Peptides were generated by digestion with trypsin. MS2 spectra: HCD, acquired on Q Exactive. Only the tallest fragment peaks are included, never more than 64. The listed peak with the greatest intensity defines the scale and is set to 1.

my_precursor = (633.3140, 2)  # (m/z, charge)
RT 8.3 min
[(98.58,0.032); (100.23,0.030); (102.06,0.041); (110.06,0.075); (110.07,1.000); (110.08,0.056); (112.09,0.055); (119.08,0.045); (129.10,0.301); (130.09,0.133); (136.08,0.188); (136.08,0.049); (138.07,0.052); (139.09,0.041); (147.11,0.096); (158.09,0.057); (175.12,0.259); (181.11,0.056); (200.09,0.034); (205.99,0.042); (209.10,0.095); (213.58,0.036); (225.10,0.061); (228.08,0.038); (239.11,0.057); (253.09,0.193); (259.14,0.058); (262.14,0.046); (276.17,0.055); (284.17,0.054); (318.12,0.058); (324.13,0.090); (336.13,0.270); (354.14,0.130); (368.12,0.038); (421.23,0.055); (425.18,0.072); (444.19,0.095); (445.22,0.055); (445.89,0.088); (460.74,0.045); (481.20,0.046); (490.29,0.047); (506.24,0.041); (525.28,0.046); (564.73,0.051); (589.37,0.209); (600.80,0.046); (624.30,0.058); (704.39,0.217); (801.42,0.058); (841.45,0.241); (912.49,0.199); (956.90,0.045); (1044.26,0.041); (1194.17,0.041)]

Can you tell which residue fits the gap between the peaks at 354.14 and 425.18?
The gap equals 71.04 and corresponds to alanine (A), which has a residue mass of 71.04.

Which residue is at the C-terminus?
Arginine, i.e. R.

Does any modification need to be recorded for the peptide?
None.

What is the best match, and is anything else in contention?
ESHAHDVTITR (99%)

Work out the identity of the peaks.
102.06 = a1 | 110.07 = Imm-H | 112.09 = Imm-R-NH3 | 158.09 = y1-NH3 | 175.12 = y1 | 181.11 = internal HA-CO | 209.10 = internal HA | 225.10 = internal SH | 253.09 = internal HD | 259.14 = y2-NH3 | 276.17 = y2 | 324.13 = internal AHD | 336.13 = b3-H2O | 354.14 = b3 | 421.23 = y7(2+) | 425.18 = b4 | 525.28 = y9(2+) | 589.37 = y5 | 624.30 = p-H2O(2+) | 704.39 = y6 | 841.45 = y7 | 912.49 = y8

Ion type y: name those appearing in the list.
y1, y2, y5, y6, y7, y8 and y9.

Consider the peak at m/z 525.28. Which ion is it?
At m/z 525.28: y9(2+), corresponding to the last 9 residues (HAHDVTITR), charge 2+.

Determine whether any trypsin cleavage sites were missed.
Count: 0.

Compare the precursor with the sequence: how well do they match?
The calculated m/z equals 633.3153; accordingly, the error equals -2.0 ppm.